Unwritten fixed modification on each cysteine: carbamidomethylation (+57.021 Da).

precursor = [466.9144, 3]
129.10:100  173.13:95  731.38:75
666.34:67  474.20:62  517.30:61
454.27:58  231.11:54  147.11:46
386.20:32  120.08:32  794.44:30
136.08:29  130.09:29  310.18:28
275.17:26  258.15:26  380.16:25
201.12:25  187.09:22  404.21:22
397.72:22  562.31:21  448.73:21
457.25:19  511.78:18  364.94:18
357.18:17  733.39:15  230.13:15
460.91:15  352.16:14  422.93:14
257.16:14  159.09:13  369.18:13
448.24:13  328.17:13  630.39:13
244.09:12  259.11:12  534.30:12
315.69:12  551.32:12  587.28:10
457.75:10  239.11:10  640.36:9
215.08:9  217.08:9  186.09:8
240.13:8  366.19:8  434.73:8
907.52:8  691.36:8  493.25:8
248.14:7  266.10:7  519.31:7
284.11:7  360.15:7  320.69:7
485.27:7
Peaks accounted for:
mz,ion
147.11,y1
310.18,y2
551.32,y4
666.34,y5
794.44,y6
397.72,y6²⁺
907.52,y7
454.27,y7²⁺
511.78,y8²⁺
562.31,y9²⁺
733.39,b6
129.10,y1-H2O
130.09,y1-NH3
534.30,y4-NH3
259.11,b2-NH3
360.15,b3-NH3
474.20,b4-H2O
587.28,b5-H2O
248.14,a2
460.91,precursor-H2O³⁺
357.18,internal DQL
485.27,internal LKDQ
120.08,Imm-F
136.08,Imm-Y
Peptide: QFTDLKDQLYK 99%
Molecular formula: C64H99N15O20
Precursor error: +1.6 ppm
Bonds covered: 8 of 10
Species: Homo sapiens
Neutral mass: 1397.721 Da

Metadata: The material is from Homo sapiens. Proteolysis: trypsin. Ions fragmented via HCD.